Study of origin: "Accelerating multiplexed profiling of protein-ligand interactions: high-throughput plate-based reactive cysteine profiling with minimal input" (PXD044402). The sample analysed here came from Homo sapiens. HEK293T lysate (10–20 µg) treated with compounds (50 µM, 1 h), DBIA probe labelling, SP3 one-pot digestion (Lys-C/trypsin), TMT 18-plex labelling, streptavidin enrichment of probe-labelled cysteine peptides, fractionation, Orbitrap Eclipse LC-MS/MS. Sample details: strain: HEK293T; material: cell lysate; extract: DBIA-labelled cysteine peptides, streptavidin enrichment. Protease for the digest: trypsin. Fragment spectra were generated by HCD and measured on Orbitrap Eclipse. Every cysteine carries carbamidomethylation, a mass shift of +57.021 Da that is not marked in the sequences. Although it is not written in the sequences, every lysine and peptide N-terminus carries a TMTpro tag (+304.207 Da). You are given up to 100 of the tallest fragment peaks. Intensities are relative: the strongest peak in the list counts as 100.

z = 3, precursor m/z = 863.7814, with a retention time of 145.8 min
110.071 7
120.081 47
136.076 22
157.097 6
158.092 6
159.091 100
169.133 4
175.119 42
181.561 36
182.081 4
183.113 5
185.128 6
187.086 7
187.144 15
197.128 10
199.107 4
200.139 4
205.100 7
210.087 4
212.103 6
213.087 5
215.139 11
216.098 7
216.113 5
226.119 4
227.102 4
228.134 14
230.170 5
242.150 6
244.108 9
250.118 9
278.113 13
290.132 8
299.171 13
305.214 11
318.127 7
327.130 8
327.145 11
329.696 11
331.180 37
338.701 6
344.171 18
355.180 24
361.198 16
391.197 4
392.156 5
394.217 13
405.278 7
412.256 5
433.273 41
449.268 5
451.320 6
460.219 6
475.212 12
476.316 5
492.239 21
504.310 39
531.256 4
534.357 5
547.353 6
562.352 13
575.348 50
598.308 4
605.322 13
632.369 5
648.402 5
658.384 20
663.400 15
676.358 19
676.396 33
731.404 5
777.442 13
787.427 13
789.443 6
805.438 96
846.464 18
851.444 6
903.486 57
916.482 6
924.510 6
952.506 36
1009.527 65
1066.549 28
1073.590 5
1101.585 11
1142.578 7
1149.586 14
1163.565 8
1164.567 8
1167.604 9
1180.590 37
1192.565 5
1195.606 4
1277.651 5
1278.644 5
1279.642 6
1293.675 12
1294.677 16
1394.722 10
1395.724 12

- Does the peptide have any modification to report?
  No, none.

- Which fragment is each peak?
  175.119 -> y1; 361.198 -> y2; 492.239 -> y3; 605.322 -> y4; 676.358 -> y5; 789.443 -> y6; 846.464 -> y7; 903.486 -> y8; 1066.549 -> y9; 1180.590 -> y10; 1293.675 -> y11; 1394.722 -> y12; 433.273 -> b1; 504.310 -> b2; 575.348 -> b3; 676.396 -> b4; 805.438 -> b5; 952.506 -> b6; 1009.527 -> b7; 1195.606 -> b8; 158.092 -> y1-NH3; 344.171 -> y2-NH3; 475.212 -> y3-NH3; 1163.565 -> y10-NH3; 658.384 -> b4-H2O; 787.427 -> b5-H2O; 1278.644 -> b9-H2O; 405.278 -> a1; 476.316 -> a2; 547.353 -> a3; 648.402 -> a4; 777.442 -> a5; 924.510 -> a6; 1167.604 -> a8; 185.128 -> int. IA; 187.144 -> int. TL-CO; 197.128 -> int. TL-H2O; 200.139 -> int. LN-CO; 215.139 -> int. TL; 216.113 -> int. GW-CO; 228.134 -> int. LN; 242.150 -> int. GIA; 244.108 -> int. GW; 250.118 -> int. NY-CO; 278.113 -> int. NY; 290.132 -> int. MW-CO; 299.171 -> int. GGIA; 318.127 -> int. MW; 391.197 -> int. LNY; 392.156 -> int. NYGG; 120.081 -> F immonium; 136.076 -> Y immonium; 159.091 -> W immonium; 305.214 -> tag ion; 1164.567 -> y10-NH3 13C; 1279.642 -> b9-H2O 13C; 1294.677 -> y11 13C; 1395.724 -> y12 13C

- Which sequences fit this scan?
  QAATEFGWTLNYGGIALMWR
Estimated probability: 0.99

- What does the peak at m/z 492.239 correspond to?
  It is y3 at m/z 492.239: the last 3 residues (MWR), charge 1+.

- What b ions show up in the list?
  b1, b2, b3, b4, b5, b6, b7 and b8.

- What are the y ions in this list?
  y1, y2, y3, y4, y5, y6, y7, y8, y9, y10, y11 and y12.

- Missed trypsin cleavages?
  Missed cleavages: none.